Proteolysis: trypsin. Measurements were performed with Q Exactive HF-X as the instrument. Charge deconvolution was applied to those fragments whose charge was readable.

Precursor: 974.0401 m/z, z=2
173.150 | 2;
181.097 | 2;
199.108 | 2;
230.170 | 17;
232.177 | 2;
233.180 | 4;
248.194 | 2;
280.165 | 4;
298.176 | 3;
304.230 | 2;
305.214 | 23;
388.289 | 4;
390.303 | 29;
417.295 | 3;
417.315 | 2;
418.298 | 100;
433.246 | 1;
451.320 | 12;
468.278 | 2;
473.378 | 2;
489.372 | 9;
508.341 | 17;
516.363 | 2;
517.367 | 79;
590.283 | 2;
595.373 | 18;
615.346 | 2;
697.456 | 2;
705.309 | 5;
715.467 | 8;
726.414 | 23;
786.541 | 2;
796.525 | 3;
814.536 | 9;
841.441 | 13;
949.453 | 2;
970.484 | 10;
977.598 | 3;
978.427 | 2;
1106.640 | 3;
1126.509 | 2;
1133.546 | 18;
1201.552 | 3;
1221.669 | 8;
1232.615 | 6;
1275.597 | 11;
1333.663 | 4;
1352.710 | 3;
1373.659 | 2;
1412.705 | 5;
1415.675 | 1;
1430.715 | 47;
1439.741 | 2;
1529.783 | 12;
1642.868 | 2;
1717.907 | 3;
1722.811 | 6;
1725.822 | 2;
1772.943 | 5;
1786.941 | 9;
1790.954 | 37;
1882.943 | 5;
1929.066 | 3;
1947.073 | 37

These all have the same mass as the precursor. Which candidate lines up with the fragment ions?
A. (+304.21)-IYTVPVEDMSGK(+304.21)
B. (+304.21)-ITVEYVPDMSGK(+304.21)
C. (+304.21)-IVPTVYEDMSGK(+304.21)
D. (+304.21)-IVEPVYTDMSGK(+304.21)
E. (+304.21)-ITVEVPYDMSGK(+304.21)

The peptide is (+304.21)-IVPTVYEDMSGK(+304.21) (C).

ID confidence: confident, 99%
Interpreted peaks: b1 418.30 | b2 517.37 | y10 1430.72 | prec 1947.07 | a1 390.30 | y4 726.41 | cleaved tag 305.21 | y7 1133.55 | y3 595.37 | y2 508.34 | y5 841.44 | y11 1529.78 | y1 451.32 | y6 970.48 | b5 814.54 | a2 489.37 | b4 715.47 | b8 1221.67 | y8 1232.62 | int PTVYED 705.31 | y10-H2O 1412.71 | int VPT-H2O 280.17 | y9 1333.66 | b7 1106.64 | b6 977.60 | int VPT 298.18 | b5-H2O 796.53 | b9 1352.71 | a5 786.54 | b10 1439.74 | int PT-H2O 181.10 | int PTVYE 590.28 | b4-H2O 697.46 | int PT 199.11